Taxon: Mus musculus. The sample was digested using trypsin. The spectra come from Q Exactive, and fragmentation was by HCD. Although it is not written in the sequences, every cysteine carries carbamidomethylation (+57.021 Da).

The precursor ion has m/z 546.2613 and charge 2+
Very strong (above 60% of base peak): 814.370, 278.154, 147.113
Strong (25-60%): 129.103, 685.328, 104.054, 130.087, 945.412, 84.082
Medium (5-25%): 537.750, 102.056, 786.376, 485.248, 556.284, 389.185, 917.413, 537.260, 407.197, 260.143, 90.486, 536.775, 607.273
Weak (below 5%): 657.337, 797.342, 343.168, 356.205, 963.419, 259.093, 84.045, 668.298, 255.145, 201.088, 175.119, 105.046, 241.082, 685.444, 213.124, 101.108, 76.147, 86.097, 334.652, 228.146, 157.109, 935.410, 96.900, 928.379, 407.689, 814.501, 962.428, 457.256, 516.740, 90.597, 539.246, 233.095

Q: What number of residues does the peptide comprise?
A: Residue count: 9.

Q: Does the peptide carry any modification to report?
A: No reportable modification.

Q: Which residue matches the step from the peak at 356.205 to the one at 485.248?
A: Between the peaks lies a gap of 129.043, matching glutamate (E), for which the residue mass is 129.043.

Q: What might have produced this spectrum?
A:
#1 RAQEAEEMK (very strong)

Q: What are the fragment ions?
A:
147.11: y1
278.15: y2
407.20: y3
607.27: y5
935.41: y8
228.15: b2
356.21: b3
485.25: b4
556.28: b5
685.33: b6
343.17: b6(2+)
814.37: b7
407.69: b7(2+)
945.41: b8
129.10: y1-H2O
130.09: y1-NH3
260.14: y2-H2O
389.19: y3-H2O
917.41: y8-H2O
668.30: b6-NH3
334.65: b6-NH3(2+)
797.34: b7-NH3
928.38: b8-NH3
457.26: a4
657.34: a6
786.38: a7
537.26: precursor-H2O(2+)
537.75: precursor-NH3(2+)
201.09: EA internal
241.08: EE-H2O internal
259.09: EE internal
84.05: immonium E-H2O
84.08: immonium K-NH3
101.11: immonium K
102.06: immonium E
104.05: immonium M

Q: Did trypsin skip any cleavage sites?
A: n = 1; after R1.